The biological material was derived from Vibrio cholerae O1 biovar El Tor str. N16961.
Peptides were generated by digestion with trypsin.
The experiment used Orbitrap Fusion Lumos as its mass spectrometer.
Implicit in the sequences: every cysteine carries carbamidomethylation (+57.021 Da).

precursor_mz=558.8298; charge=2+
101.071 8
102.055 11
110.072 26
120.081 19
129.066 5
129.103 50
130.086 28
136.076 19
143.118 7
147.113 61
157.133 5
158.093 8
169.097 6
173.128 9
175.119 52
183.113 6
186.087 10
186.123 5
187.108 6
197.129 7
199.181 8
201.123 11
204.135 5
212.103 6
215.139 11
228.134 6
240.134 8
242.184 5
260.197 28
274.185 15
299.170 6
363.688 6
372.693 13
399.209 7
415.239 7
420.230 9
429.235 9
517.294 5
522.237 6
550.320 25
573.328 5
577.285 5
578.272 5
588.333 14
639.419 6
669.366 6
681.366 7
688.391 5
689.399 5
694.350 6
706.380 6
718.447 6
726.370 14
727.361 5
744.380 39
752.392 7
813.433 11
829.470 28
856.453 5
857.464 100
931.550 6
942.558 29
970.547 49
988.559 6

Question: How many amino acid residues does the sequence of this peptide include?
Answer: Residue count: 9.

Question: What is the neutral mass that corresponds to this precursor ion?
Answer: Neutral mass: 1115.645 Da; formula: (m/z − 1.00728) × 2.

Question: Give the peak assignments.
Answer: y1 +K = 147.11 | y2 +I = 260.20 | y6 = 718.45 | b3 +NQR = 399.21 | b6 +PFT = 744.38 | b6²⁺ = 372.69 | b7 +L = 857.46 | b7²⁺ = 429.24 | b8 +I = 970.55 | y1-H2O = 129.10 | y1-NH3 = 130.09 | y2-H2O = 242.18 | b6-H2O = 726.37 | b6-H2O²⁺ = 363.69 | b7-H2O²⁺ = 420.23 | a7 = 829.47 | a8 = 942.56 | p-NH3²⁺ = 550.32 | int(TL-H2O) = 197.13 | int(TL) = 215.14 | Q immonium = 101.07 | F immonium = 120.08

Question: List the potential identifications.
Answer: NQRPFTLIK, probable, 95%

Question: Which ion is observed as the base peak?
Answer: Peak m/z 857.464 -> b7: the first 7 residues (NQRPFTL), charge 1+.

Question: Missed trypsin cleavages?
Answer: Missed cleavages: none.

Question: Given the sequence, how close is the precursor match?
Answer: The m/z calculates to 558.8298, so the error is -0.1 ppm.

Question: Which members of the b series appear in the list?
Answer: b3, b6, b7 and b8.